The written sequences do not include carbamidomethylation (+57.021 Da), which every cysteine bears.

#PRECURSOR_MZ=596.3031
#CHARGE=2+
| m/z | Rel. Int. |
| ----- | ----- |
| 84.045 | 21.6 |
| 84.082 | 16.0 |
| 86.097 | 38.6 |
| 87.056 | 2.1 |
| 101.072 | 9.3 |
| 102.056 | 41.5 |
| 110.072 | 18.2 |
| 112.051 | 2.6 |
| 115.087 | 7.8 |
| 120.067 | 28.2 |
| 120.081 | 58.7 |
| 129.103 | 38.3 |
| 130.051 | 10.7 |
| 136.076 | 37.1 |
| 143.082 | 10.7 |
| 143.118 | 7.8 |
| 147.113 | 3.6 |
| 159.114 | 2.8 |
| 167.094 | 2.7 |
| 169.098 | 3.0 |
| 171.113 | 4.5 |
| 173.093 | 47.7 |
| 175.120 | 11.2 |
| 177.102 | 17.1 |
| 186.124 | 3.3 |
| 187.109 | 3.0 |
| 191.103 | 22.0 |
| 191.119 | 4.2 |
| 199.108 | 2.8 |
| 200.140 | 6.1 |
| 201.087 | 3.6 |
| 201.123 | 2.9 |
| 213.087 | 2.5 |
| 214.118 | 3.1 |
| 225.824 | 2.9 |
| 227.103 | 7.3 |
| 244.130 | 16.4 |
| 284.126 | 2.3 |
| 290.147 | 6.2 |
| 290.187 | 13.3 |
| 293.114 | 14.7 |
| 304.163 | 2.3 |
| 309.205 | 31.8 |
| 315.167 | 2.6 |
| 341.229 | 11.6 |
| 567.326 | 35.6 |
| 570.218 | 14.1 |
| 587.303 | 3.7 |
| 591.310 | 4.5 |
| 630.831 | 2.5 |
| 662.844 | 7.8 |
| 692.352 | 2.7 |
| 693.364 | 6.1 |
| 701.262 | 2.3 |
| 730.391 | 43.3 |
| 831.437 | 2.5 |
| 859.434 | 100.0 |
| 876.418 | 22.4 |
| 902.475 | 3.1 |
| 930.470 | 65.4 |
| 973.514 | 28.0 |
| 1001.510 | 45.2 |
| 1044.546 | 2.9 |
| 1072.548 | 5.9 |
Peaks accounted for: b7 859.434; b8 930.470; y2-H2O 173.093; b9 1001.510; b6 730.391; y1-H2O 102.056; imm. L/I 86.097; imm. Y 136.076; b5 567.326; y1 120.067; a9 973.514; y2 191.103; imm. E-H2O 84.045; y3-H2O 244.130; internal EY 293.114; b3 341.229; internal AA 143.082; internal AA-CO 115.087; internal PE 227.103; b10 1072.548; precursor-H2O 2+ 587.303; internal EA 201.087; a8 902.475; internal AAA 214.118; internal AP 169.098; a10 1044.546; internal PE-CO 199.108; y4-H2O 315.167; a7 831.437
Match: RLAPEYEAAAT
Posterior probability: 99%
Modifications: none | Formula: C52H82N14O18 | Monoisotopic mass: 1190.5932 Da | Share of listed intensity explained: 65% | Cleavages seen: 7 of 10 | Precursor neutral mass: 1190.592 Da | Cleavage: one end was not made by the enzyme

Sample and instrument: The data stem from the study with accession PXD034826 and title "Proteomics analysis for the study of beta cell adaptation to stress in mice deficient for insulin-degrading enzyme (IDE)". Sample: Mus musculus. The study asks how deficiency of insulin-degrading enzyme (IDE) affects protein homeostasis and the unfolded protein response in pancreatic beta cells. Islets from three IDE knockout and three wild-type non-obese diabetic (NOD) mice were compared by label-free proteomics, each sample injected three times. The protease used was trypsin. The instrument in this experiment was timsTOF. Fragment peaks have been charge-reduced to 1+ wherever their charge could be determined.